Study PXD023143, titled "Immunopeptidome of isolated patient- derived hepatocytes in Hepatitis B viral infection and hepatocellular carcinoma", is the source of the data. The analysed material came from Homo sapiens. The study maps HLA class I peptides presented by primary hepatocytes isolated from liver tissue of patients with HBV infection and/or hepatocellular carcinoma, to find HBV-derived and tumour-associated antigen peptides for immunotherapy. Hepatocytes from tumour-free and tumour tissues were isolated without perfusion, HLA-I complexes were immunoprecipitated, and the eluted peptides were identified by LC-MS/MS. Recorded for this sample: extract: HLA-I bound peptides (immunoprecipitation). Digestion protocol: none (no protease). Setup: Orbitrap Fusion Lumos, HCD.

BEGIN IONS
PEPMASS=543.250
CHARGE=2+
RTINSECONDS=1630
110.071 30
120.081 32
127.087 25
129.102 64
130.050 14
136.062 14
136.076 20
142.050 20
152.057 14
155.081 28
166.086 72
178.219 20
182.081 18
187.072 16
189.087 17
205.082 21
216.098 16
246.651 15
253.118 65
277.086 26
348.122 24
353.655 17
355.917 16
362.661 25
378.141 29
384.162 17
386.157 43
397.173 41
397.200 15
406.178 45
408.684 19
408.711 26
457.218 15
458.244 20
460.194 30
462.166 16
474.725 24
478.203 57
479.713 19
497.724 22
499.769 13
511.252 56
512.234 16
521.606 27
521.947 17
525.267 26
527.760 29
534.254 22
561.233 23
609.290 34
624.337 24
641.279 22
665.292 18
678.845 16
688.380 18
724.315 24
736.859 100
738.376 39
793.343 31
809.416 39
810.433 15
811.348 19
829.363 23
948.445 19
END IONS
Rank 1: M[+15.9949]EANVKSQY
P(correct): 99%
Formula: C45H72N12O17S
Share of listed intensity explained: 20%
Bonds covered: 6 of 8
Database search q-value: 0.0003
Protein: Cyclin-T1 (CCNT1, O60563)
Location: 410-418
Taxon: Homo sapiens
Measured neutral mass: 1084.485 Da
Assignments: 136.076 = imm(Y); 182.081 = y1; 277.086 = b2; 348.122 = b3; 397.173 = y3; 462.166 = b4; 511.252 = precursor-CH4SO²⁺; 525.267 = y4; 561.233 = b5; 624.337 = y5; 738.376 = y6; 809.416 = y7